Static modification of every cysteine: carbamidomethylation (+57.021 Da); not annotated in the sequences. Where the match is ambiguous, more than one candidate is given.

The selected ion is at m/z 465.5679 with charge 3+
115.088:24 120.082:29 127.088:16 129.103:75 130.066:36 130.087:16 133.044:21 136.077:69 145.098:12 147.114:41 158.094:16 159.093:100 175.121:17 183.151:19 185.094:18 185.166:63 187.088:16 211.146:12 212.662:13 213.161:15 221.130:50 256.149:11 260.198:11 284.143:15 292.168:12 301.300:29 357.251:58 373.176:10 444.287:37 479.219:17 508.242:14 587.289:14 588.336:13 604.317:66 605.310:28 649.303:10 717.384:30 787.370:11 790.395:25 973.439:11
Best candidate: YKDTPWCSPIK
How sure: secure, 99%
Formula: C64H95N15O18S | Monoisotopic mass: 1393.6700 Da | Cleavages seen: 8 of 10 | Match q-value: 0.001 | Protein match: Sushi repeat-containing protein SRPX (SRPX, P78539) | Position in protein: 51-61 | Precursor neutral mass: 1393.682 Da | Order not shown by the fragments: Y1-K2, D3-T4
Assignments: 129.10 y1-H2O | 130.09 y1-NH3 | 133.04 Imm-C(cam) | 136.08 Imm-Y | 147.11 y1 | 159.09 Imm-W | 183.15 int PI-CO | 185.09 int SP | 211.15 int PI | 260.20 y2 | 284.14 int PW | 292.17 b2 | 357.25 y3 | 444.29 y4 | 508.24 b4 | 587.29 b5-H2O | 604.32 y5 | 790.40 y6

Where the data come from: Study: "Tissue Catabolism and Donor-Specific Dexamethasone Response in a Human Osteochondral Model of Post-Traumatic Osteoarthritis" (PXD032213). The specimen is from Homo sapiens. Cleaved with trypsin. Instrument and fragmentation method: Q Exactive HF-X, HCD.